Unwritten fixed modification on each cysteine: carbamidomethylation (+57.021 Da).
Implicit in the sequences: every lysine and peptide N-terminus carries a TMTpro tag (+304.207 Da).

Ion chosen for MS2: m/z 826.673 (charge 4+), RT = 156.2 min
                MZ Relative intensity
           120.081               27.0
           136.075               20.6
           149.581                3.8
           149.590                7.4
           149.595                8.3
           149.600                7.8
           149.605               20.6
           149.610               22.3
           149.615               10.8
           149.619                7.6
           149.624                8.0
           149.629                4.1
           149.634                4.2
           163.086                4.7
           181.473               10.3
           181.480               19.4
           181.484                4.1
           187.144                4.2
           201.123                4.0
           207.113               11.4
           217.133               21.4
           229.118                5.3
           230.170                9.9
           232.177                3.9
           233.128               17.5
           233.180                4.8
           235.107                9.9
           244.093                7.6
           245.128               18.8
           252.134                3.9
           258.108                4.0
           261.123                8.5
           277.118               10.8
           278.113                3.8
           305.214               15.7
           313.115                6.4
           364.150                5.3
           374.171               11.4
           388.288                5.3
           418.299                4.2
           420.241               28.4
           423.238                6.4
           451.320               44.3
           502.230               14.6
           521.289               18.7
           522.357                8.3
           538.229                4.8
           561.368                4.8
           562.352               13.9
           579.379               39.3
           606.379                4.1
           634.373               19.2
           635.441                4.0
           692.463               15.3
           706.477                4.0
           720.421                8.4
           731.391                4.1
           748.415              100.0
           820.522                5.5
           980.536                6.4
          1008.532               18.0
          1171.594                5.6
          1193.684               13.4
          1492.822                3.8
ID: N[Deamidated]TLNPYYNESFSFEVPFEQIQK
Confidence: very strong, 99%
PTMs: deamidation on N1
Chemical formula: C141[13C]14H225N29[15N]4O46
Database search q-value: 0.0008
Neutral mass: 3302.663 Da
Fragment matches: 120.081 F immonium, 136.075 Y immonium, 201.123 internal-EV-CO, 207.113 internal-SF-CO, 217.133 internal-PF-CO, 229.118 internal-EV, 233.128 internal-PY-CO, 235.107 internal-SF, 244.093 internal-NE, 245.128 internal-PF, 258.108 internal-EQ, 261.123 internal-PY, 277.118 internal-FE, 278.113 internal-YN, 305.214 intact tag, 364.150 internal-ESF, 374.171 internal-PFE, 420.241 b1, 451.320 y1, 502.230 internal-PFEQ, 521.289 b2, 538.229 internal-NPYY, 561.368 y2-H2O, 562.352 y2-NH3, 579.379 y2, 606.379 a3, 634.373 b3, 692.463 y3, 720.421 a4, 731.391 b4-NH3, 748.415 b4, 820.522 y4, 980.536 a6, 1008.532 b6, 1171.594 b7, 1193.684 y7

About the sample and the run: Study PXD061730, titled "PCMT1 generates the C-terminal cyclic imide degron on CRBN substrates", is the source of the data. Organisms in this study: Homo sapiens and Mus musculus. The study tests whether the enzyme PCMT1 forms the C-terminal cyclic imide degron recognised by cereblon (CRBN), and how PCMT1 and CRBN regulate substrates such as GLUL and PPA1. The deposited runs are high-pH fractions of one TMT-multiplexed proteome of hippocampus from wild-type and Crbn knockout mice, with 4 mice per genotype. The sample: run type: fraction series; material: hippocampus; tmt channels: wild type and Crbn knockout mice (4 each); fraction: 10. Digested with trypsin. Tandem mass spectra were obtained on Orbitrap Eclipse by means of HCD fragmentation.